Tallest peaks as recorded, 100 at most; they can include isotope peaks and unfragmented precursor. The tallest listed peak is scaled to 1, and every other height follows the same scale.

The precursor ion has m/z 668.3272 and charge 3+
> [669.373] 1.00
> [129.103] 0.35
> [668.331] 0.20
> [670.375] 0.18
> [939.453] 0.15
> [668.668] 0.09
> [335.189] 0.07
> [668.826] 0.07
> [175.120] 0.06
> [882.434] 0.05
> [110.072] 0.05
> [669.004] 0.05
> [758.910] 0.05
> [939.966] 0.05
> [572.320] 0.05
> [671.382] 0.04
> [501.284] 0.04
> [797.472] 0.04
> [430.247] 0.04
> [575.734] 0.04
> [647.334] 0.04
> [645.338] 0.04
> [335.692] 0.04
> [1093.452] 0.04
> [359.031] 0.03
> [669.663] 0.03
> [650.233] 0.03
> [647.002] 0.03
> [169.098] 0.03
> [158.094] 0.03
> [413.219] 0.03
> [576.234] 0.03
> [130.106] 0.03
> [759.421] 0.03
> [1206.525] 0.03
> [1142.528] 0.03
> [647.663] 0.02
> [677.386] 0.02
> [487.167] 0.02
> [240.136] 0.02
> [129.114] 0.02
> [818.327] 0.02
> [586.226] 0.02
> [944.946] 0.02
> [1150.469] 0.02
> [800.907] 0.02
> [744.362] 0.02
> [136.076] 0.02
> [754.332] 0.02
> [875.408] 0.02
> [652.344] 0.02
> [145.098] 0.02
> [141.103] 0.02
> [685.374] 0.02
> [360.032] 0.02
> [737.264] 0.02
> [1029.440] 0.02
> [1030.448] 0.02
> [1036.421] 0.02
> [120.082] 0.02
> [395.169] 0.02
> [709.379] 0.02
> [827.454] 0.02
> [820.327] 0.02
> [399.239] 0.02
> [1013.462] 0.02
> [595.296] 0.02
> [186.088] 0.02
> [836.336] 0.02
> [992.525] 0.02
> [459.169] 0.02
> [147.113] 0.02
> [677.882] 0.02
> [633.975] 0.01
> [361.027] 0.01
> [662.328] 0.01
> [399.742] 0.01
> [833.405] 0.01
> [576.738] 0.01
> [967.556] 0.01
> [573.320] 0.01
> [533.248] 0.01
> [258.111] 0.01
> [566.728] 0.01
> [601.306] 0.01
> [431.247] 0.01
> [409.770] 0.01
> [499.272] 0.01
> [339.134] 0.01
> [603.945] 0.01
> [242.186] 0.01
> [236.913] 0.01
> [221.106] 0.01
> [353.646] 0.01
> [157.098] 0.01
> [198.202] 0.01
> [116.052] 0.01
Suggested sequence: SDM(ox)HYSVAEGLKPAAPSAR 99%
Modifications: oxidation on M3
Chemical formula: C85H135N25O29S
Cleavages seen: 13 of 18
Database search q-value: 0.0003
From protein: B-cell lymphoma 6 protein (BCL6, P41182)
Species: Homo sapiens
Measured neutral mass: 2001.960 Da
Residues whose order the peaks leave open: S1-M3, A8-E9, P16-A18
Peak annotations: precursor+++ = 668.33; precursor+++ isotope = 668.67; y7++ = 335.19; y1 = 175.12; immonium H = 110.07; precursor+++ 2nd isotope = 669.00; y15++ = 758.91; y6 = 572.32; y5 = 501.28; y8 = 797.47; y4 = 430.25; precursor-CH4SO+++ isotope = 647.33; y7++ isotope = 335.69; b10 = 1093.45; b5 = 650.23; precursor-CH4SO+++ = 647.00; y1-NH3 = 158.09; y4-NH3 = 413.22; b11 = 1206.53; b11-CH4SO = 1142.53; precursor-CH4SO+++ 2nd isotope = 647.66; y14++ = 677.39; b4 = 487.17; internal PAA = 240.14; immonium R = 129.11; b7-H2O = 818.33; immonium Y = 136.08; y7-NH3 = 652.34; b6 = 737.26; b10-CH4SO = 1029.44; b10-CH4SO isotope = 1030.45; b9 = 1036.42; y16++ = 827.45; y8++ = 399.24; b7 = 836.34; a4 = 459.17; y14++ isotope = 677.88; precursor-H2O+++ = 662.33; y8++ isotope = 399.74; y6 isotope = 573.32; internal AEG = 258.11; y4 isotope = 431.25

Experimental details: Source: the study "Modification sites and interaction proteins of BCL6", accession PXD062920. Sample origin: Homo sapiens. Recorded for this sample: material: BCL6 immunocomplex gel band; extract: BCL6 immunoprecipitation, in-gel trypsin digest; treatment: bait: BCL6. Protein digestion was performed with trypsin. Spectra from Orbitrap Fusion Lumos, fragmentation method HCD.